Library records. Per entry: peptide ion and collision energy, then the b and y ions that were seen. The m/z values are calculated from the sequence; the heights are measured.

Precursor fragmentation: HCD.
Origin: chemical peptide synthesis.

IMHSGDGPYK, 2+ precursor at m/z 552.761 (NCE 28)
147.113 5 y1
245.132 5 b2
310.176 1 y2
382.191 15 b3
398.176 1 b8^2+
407.229 1 y3
430.698 100 y8^2+
464.250 16 y4
469.223 3 b4
496.219 30 y9^2+
526.244 1 b5
636.299 9 y6
641.271 8 b6
698.293 3 b7
723.331 29 y7
860.390 32 y8
958.409 4 b9
991.430 6 y9

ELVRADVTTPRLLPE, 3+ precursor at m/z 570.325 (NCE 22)
148.060 1 y1
243.134 1 b2
245.113 83 y2
342.687 1 b6^2+
358.197 1 y3
362.721 7 y6^2+
392.222 1 b7^2+
413.245 2 y7^2+
442.745 3 b8^2+
463.769 2 y8^2+
493.269 1 b9^2+
513.303 1 y9^2+
569.341 1 b5
570.817 1 y10^2+
619.846 1 b11^2+
627.382 1 y5
676.388 4 b12^2+
684.367 3 b6
724.435 49 y6
732.930 100 b13^2+
733.920 16 y13^2+
783.436 3 b7
790.462 1 y14^2+
825.483 5 y7
884.484 2 b8
926.531 3 y8
985.531 1 b9
1025.599 1 y9

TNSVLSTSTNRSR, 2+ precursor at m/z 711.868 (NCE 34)
175.119 24 y1
216.098 62 b2
262.151 11 y2
303.130 63 b3
360.691 4 y6^2+
402.198 22 b4
411.215 6 y7^2+
418.252 4 y3
454.731 10 y8^2+
511.273 15 y9^2+
515.282 11 b5
532.295 3 y4
560.807 13 y10^2+
602.314 1 b6
604.323 29 y11^2+
633.343 4 y5
661.345 20 y12^2+
703.362 100 b7
720.375 9 y6
821.422 12 y7
891.442 70 b9
908.454 30 y8
1021.539 24 y9
1120.607 3 y10
1161.586 4 b11
1207.639 4 y11
1248.618 6 b12

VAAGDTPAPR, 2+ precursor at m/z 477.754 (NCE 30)
171.113 100 b2
175.119 9 y1
242.150 15 b3
272.172 15 y2
299.171 4 b4
440.262 46 y4
541.309 23 y5
656.336 9 y6
713.358 26 y7
784.395 45 y8
855.432 7 y9

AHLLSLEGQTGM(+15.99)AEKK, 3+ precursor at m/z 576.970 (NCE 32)
147.113 38 y1
209.103 100 b2
275.208 24 y2
322.187 53 b3
340.176 7 y6^2+
382.719 7 b7^2+
390.700 13 y7^2+
435.271 18 b4
475.287 8 y4
483.240 20 y9^2+
522.303 22 b5
547.761 4 y10^2+
554.293 4 b11^2+
604.303 9 y11^2+
622.323 7 y5
635.388 15 b6
647.819 20 y12^2+
679.344 33 y6
704.361 29 y13^2+
760.903 32 y14^2+
764.430 25 b7
780.392 41 y7
821.452 6 b8
908.451 6 y8
949.510 9 b9
965.472 15 y9

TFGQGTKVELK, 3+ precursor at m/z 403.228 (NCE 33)
147.113 71 y1
249.123 11 b2
260.197 62 y2
387.740 9 y7^2+
389.239 10 y3
451.769 10 y8^2+
480.280 100 y9^2+
488.308 16 y4
553.814 40 y10^2+
616.403 11 y5
717.451 7 y6
774.472 48 y7
959.552 4 y9

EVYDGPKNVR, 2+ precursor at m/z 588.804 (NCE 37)
175.119 13 y1
229.118 15 b2
274.187 6 y2
307.193 8 y5^2+
335.703 44 y6^2+
388.230 11 y3
393.217 16 y7^2+
474.749 26 y8^2+
516.325 7 y4
524.283 4 y9^2+
613.378 21 y5
670.399 100 y6
785.426 41 y7
948.490 48 y8
1047.558 1 y9

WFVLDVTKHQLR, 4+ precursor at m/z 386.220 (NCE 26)
175.119 9 y1
185.112 2 y4^3+
261.493 2 y6^3+
277.164 21 y4^2+
288.203 9 y2
294.515 15 y7^3+
332.858 4 y8^3+
334.155 19 b2
341.211 18 y5^2+
370.552 4 y9^3+
391.735 77 y6^2+
403.575 2 y10^3+
416.262 26 y3
433.223 11 b3
441.269 51 y7^2+
452.598 4 y11^3+
498.783 100 y8^2+
546.307 9 b4
553.320 87 y4
555.325 90 y9^2+
604.859 13 y10^2+
661.334 3 b5
681.415 16 y5
782.463 16 y6
881.532 3 y7
996.559 3 y8

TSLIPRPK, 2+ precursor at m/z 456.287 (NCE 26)
147.113 1 y1
189.087 14 b2
244.166 1 y2
249.163 2 y4^2+
302.171 27 b3
305.705 1 y5^2+
334.708 1 b6^2+
362.247 3 y6^2+
400.267 1 y3
405.763 5 y7^2+
415.255 5 b4
497.319 100 y4
610.404 23 y5
668.409 1 b6
723.488 23 y6
810.520 4 y7

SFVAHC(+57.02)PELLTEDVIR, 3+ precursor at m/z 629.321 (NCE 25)
175.119 6 y1
235.108 18 b2
288.203 5 y2
334.176 3 b3
351.655 1 b6^2+
366.698 12 y6^2+
387.271 7 y3
400.181 1 b7^2+
405.213 1 b4
423.240 6 y7^2+
464.703 18 b8^2+
479.782 2 y8^2+
502.298 25 y4
521.245 24 b9^2+
542.272 5 b5
577.787 7 b10^2+
592.830 2 y10^2+
628.311 8 b11^2+
631.341 40 y5
672.845 2 y11^2+
692.832 1 b12^2+
702.303 9 b6
732.389 100 y6
741.375 4 y12^2+
750.345 1 b13^2+
776.893 8 y13^2+
799.880 1 b14^2+
826.427 32 y14^2+
845.473 35 y7
899.961 1 y15^2+
928.398 33 b8
958.557 10 y8
1041.482 40 b9
1087.599 1 y9
1154.566 10 b10
1184.652 3 y10
1344.683 1 y11